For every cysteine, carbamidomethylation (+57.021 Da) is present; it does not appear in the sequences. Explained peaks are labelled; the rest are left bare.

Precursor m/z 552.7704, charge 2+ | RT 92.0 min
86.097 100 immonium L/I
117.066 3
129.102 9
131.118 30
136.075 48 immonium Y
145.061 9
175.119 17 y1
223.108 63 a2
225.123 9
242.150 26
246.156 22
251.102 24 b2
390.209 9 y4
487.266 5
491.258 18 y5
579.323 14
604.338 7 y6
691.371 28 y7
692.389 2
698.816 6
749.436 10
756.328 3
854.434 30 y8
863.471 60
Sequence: SYYSLTGTGR
P(correct): 99%
Other candidates: nothing close
Formula: C48H73N13O17 | Precursor error: +1.4 ppm | Bonds covered: 6 of 9 | From protein: DNA-binding transcriptional repressor PaaX(Phenylacetyl-CoA) (paaX, Q88HR7) | Position in protein: 82-91 | Protein's organism: Pseudomonas putida

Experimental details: Taxonomy: Pseudomonas putida KT2440. The protein sample was treated with trypsin for digestion. Instrument used: LTQ Orbitrap XL.